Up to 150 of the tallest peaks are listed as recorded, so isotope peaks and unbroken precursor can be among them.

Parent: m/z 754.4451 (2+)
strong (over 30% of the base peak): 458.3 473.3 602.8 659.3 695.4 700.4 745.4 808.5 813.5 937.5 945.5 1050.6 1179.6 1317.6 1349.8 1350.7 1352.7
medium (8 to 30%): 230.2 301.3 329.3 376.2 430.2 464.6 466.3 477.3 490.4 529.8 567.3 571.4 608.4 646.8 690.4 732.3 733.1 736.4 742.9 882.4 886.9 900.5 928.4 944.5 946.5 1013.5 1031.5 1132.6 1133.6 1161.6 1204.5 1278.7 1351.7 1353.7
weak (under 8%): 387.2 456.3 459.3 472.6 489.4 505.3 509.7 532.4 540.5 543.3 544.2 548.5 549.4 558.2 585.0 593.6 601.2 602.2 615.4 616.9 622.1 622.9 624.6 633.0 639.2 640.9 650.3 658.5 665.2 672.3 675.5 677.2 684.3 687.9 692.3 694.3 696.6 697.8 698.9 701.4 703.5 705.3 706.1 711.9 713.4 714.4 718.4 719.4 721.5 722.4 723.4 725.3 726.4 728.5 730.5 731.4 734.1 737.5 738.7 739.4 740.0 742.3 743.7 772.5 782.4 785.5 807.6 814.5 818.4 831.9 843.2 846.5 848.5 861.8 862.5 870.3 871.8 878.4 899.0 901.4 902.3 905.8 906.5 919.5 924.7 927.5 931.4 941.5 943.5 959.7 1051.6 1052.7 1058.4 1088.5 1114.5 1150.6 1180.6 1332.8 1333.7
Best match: [TMT6plex]-VELELSMTK[TMT6plex], probability 0.99
Modified residues: a TMT 6/10/11-plex tag on the N-terminus and a TMT 6/10/11-plex tag on K9 | Molecular formula: C61[13C]8H120N12[15N]2O20S | From protein: Rootletin (CROCC, Q5TZA2) | Location: 718-726 | Observed mass: 1506.876 Da | Residues the ladder does not order: none
Matched peaks: 301.3 a1, 329.3 b1, 376.2 y1, 430.2 a2, 458.3 b2, 477.3 y2, 543.3 a3, 571.4 b3, 608.4 y3, 695.4 y4, 700.4 b4, 701.4 b4 M+1, 745.4 precursor-18^2, 808.5 y5, 813.5 b5, 814.5 b5 M+1, 882.4 b6-18, 900.5 b6, 901.4 b6 M+1, 919.5 y6-18, 937.5 y6, 1013.5 b7-18, 1031.5 b7, 1050.6 y7, 1051.6 y7 M+1, 1132.6 b8, 1133.6 b8 M+1, 1161.6 y8-18, 1179.6 y8, 1180.6 y8 M+1

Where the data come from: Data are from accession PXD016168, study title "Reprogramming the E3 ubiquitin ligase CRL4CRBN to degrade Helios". This one is from Homo sapiens. The sample: run type: fraction series; strain: Jurkat; material: cells; health: T-cell acute lymphoblastic leukemia cell line; time: 4 hours; tmt channels: vehicle (DMSO) x3, ALV1 1 µM, ALV2 1 µM; fraction: 1. Digested with trypsin. Spectra were recorded on Orbitrap Fusion Lumos using CID fragmentation. Fragment masses are of low resolution, good to about 0.5 m/z.